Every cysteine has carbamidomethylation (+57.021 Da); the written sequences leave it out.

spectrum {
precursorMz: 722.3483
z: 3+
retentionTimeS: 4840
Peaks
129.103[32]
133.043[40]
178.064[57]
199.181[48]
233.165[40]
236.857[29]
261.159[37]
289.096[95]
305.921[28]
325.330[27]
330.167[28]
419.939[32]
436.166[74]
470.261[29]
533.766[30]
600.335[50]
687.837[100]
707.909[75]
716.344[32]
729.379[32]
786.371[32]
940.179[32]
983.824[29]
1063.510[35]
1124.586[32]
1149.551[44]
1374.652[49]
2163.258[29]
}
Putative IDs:
#1 CQFIIEPQSLYTHAENSK [0.90]
Molecular formula: C95H145N25O31S
Theoretical neutral mass: 2164.0259 Da
Species: Trichoplusia ni
Observed mass: 2164.023 Da
Residues the ladder does not order: C1-Q2, I4-E6, P7-Q8, S9-Y11, T12-K18
Peak labels: 129.103 y1-18; 133.043 a1; 289.096 b2; 436.166 b3; 687.837 y12^2; 716.344 parent-18^3; 786.371 y7; 1149.551 y10; 1374.652 y12

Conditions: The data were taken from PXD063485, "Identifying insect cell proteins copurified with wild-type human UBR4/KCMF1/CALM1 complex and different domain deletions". Species: Trichoplusia ni. Conditions of this sample: strain: High Five cells; material: purified recombinant human UBR4/KCMF1/CALM1 complex with copurified insect proteins; extract: HisTrap affinity and size-exclusion purification. Proteins were cut into peptides with trypsin. Recorded with HCD fragmentation (instrument: Orbitrap Exploris 480).